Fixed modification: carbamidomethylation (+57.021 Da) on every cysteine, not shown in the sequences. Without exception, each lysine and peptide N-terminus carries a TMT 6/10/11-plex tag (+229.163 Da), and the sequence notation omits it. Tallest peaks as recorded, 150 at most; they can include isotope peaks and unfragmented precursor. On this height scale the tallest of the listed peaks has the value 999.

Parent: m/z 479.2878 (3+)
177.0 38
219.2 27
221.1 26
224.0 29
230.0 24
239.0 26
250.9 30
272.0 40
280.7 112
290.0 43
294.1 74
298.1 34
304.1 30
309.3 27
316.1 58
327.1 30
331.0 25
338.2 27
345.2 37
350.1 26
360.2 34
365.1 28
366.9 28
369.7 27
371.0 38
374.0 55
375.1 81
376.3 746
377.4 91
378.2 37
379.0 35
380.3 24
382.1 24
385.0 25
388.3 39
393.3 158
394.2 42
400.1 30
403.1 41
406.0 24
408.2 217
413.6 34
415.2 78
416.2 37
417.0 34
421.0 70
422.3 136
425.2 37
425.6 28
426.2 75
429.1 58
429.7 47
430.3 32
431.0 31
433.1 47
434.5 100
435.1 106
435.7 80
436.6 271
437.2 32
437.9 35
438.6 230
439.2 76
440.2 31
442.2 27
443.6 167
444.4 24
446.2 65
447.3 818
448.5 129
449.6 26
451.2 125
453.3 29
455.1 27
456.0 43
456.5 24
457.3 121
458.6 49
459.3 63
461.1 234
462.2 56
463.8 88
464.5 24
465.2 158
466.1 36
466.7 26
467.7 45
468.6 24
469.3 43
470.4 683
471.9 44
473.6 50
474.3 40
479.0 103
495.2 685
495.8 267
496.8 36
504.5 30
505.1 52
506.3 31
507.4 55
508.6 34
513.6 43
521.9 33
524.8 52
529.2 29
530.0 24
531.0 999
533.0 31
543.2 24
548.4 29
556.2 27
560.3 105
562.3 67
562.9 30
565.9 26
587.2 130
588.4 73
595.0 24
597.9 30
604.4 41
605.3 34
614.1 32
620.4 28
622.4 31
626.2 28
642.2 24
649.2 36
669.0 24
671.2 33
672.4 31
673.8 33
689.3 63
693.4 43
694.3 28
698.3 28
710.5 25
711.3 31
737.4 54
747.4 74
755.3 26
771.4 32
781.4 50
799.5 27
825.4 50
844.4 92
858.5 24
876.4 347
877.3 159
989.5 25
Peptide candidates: {"PFICELAK": "confident, 99%"}
Mods: only the fixed ones; Molecular formula: C61[13C]8H112N12[15N]2O16S; Bonds covered: 6 of 7; From protein: Fumarate reductase flavoprotein subunit (frdA, P00363); Neutral mass: 1434.842 Da; Termini: one end was not made by the enzyme; Order taken from the database: F2-I3
Matched peaks: y3++ 280.7 | b1 327.1 | y1 376.3 | y1 isotope 377.4 | b5++ 438.6 | y2 447.3 | y2 isotope 448.5 | b6++ 495.2 | b7++ 531.0 | y3 560.3 | b3 587.2 | b4 747.4 | b5 876.4 | b5 isotope 877.3 | b6 989.5

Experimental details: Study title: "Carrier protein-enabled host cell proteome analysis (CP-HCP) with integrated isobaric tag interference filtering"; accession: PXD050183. The specimen is from Escherichia coli. Recorded for this sample: strain: DH5-alpha; material: cell lysate digest; medium: LB broth. Enzyme: trypsin. MS/MS on Orbitrap Fusion, fragmentation by CID. Fragment masses are of low resolution, good to about 0.5 m/z.